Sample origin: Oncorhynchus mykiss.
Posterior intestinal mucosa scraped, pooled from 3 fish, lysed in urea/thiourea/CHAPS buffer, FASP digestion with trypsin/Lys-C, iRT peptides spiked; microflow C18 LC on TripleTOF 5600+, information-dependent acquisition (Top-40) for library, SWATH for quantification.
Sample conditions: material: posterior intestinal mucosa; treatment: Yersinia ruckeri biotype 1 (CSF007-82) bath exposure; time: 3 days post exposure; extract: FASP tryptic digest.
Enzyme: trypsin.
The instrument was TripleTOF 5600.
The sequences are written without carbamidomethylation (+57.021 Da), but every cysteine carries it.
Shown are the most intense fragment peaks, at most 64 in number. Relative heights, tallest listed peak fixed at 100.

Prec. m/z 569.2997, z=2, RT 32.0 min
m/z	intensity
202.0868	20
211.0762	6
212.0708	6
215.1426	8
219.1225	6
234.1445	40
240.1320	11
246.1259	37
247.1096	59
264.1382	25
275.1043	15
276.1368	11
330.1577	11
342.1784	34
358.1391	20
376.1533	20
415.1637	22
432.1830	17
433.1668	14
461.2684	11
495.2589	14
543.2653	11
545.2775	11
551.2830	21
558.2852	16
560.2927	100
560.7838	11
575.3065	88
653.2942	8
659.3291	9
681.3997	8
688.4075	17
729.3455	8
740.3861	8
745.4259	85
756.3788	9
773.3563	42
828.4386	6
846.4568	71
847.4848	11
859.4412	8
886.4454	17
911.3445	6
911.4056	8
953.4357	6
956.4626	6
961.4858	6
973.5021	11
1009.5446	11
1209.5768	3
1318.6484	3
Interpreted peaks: 234.14 is y_2+, 461.27 is y_4+, 575.31 is y_5+, 688.41 is y_6+, 745.43 is y_7+, 846.46 is y_8+, 1009.54 is y_9+, 558.29 is y_5-NH3+, 275.10 is b_2-NH3+, 376.15 is b_3-NH3+, 432.18 is b_4-H2O+, 433.17 is b_4-NH3+, 545.28 is b_5-H2O+, 773.36 is b_7-H2O+, 886.45 is b_8-H2O+, 264.14 is a_2+, 560.29 is p-H2O++, 560.78 is p-NH3++, 342.18 is internal INN
Peptide candidates:
1. QYTGINNISK (near certain)
PTMs: none
Chemical formula: C49H80N14O17
Calculated mass: 1136.5826 Da
Mass error: +2.0 ppm
Share of listed intensity explained: 63%
Cleavages seen: 7 of 9
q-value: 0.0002